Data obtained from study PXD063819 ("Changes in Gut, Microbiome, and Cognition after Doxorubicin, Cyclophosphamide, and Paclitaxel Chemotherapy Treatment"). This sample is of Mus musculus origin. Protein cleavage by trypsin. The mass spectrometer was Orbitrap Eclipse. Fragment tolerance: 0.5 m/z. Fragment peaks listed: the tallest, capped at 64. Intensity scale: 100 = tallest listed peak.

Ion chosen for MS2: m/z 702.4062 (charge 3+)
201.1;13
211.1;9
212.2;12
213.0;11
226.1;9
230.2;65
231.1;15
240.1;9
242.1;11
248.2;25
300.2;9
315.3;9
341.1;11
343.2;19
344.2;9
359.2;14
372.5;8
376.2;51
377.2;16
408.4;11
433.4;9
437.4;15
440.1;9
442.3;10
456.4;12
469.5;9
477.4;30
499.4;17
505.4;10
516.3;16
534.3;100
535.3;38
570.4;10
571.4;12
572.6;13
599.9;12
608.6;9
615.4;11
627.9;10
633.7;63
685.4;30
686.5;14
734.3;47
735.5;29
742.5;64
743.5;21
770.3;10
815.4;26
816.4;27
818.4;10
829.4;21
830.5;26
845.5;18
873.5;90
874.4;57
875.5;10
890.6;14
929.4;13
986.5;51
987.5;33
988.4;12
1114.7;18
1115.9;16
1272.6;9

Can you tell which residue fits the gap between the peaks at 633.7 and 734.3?
The distance between the peaks is 100.6, which fits the residue mass of threonine (T), 101.0.

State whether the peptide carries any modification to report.
Yes, this peptide has a TMT 6/10/11-plex tag on the N-terminus and a TMT 6/10/11-plex tag on K17.

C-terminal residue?
That is lysine (K).

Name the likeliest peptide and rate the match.
(tmt)-LGVADGMLQTGVTVGTK(tmt), very strong

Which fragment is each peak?
* 534.3 = y3
* 873.5 = b7
* 742.5 = b6
* 633.7 = y4
* 874.4 = b7 M+1
* 376.2 = y1
* 986.5 = b8
* 734.3 = y5
* 535.3 = y3 M+1
* 987.5 = b8 M+1
* 685.4 = b5
* 477.4 = y2
* 735.5 = y5 M+1
* 816.4 = y6-17
* 815.4 = y6-18 or b15(2+)
* 743.5 = b6 M+1
* 343.2 = b1
* 1114.7 = b9
* 499.4 = b3
* 377.2 = y1 M+1
* 516.3 = y3-18
* 359.2 = y1-17
* 890.6 = y7
* 615.4 = y4-18
* 627.9 = b11-18(2+)
* 570.4 = b4
* 1272.6 = b11
* 608.6 = b10(2+) or y10-17(2+)
* 315.3 = a1

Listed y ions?
y1, y2, y3, y4, y5 and y7.

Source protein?
NAD(P)H oxidoreductase RTN4IP1, mitochondrial (Rtn4ip1, Q924D0), residues 311 to 327.